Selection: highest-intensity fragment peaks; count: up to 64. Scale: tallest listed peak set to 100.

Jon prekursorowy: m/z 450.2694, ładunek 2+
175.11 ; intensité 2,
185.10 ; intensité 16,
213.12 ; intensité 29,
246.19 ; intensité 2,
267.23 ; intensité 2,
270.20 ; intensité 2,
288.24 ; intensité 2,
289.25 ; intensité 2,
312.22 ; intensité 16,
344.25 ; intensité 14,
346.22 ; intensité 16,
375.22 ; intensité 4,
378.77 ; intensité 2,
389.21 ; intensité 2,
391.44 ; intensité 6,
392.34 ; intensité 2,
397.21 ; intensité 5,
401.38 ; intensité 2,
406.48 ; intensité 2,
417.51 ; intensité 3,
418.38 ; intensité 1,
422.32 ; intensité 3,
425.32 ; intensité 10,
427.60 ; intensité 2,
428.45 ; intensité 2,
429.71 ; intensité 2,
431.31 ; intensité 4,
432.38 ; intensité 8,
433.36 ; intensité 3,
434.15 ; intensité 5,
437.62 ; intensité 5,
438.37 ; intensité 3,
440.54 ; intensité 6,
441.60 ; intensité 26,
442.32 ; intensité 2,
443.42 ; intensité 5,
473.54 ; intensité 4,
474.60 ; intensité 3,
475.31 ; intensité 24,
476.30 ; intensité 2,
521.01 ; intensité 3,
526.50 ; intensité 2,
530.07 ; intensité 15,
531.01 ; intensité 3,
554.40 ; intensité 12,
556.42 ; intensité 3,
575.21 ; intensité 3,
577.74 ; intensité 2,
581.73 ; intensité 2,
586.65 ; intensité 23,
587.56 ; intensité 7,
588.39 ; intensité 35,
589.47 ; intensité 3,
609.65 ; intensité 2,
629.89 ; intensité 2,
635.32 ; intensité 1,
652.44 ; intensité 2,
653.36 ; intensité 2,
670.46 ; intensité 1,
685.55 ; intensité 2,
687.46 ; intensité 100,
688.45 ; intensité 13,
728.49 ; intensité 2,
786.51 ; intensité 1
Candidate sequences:
1) LVVLEGNR (0.99)
Theoretical neutral mass: 898.5236 Da
Share of listed intensity explained: 64%
Bonds covered: 4 of 7
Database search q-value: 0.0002
Observed mass: 898.524 Da
Labelled peaks: a2 (185.10), b2 (213.12), b3 (312.22), y6++ (344.25), y3 (346.22), b4 (425.32), prec-H2O++ (441.60), y4 (475.31), y4 isotope (476.30), b5 (554.40), y5 (588.39), y5 isotope (589.47), y6 (687.46), y6 isotope (688.45)

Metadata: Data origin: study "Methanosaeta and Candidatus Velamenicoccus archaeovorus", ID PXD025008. Recorded for this sample: run type: fraction series; organism: Methanosaeta and Candidatus Velamenicoccus archaeovorus (enrichment culture); material: cells; medium: methanogenic medium with limonene as carbon source; extract: 10 000 S pellet (10kS cells); fraction: gel slice 01. The proteins had been digested by trypsin. Peptides were fragmented with CID and the spectra were recorded on LTQ Orbitrap Velos. Fragment m/z values are accurate only to about 0.5.